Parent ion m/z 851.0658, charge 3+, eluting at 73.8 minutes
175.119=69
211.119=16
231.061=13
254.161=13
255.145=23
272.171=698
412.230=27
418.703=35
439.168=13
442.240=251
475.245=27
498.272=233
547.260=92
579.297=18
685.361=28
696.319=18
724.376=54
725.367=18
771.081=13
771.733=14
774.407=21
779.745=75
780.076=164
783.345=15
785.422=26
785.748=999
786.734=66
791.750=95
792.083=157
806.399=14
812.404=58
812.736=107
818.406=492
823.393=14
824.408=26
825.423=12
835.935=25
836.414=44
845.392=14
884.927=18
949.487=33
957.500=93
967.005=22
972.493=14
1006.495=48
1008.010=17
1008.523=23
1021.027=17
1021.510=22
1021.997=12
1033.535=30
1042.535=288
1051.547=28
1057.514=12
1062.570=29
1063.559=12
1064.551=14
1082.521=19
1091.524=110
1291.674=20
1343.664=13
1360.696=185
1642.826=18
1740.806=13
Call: ARVDHGAEIITQS(+79.97)PGRSSVAS(+79.97)PR
Est. probability: 0.98
Other candidates: none close
Calculated mass: 2550.1741 Da
Matched intensity: 49%
Stretches of unproven order: A1-D4, G6-E8, T11-Q12, P14-R16, S17-A20
Peaks accounted for: 175.119 = y1; 211.119 = b2-NH3; 254.161 = y2-H2O; 255.145 = y2-NH3; 272.171 = y2; 412.230 = y4-H3PO4; 418.703 = b8^2+; 439.168 = y3; 442.240 = b4; 475.245 = b9^2+; 498.272 = y10-H3PO4^2+; 547.260 = y10^2+; 579.297 = b5; 685.361 = y7-H3PO4; 783.345 = y7; 818.406 = prec-H3PO4^3+; 835.935 = b16-H3PO4^2+; 845.392 = prec-NH3^3+; 884.927 = b16^2+; 949.487 = b9; 972.493 = b19-H3PO4^2+; 1006.495 = y19-H3PO4^2+; 1008.010 = b20-H3PO4^2+; 1062.570 = b10; 1091.524 = b21-H3PO4^2+; 1291.674 = b12; 1360.696 = b13-H3PO4

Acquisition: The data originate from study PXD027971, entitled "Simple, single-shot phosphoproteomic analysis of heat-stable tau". Species in the dataset: Macaca mulatta and Rattus norvegicus. Sample conditions: material: dorsolateral prefrontal cortex; time: 25.3 years of age; age group: aged; extract: heat-stable fraction, TiO2 phosphopeptide enrichment. The protease used was trypsin. MS/MS acquired on Q Exactive.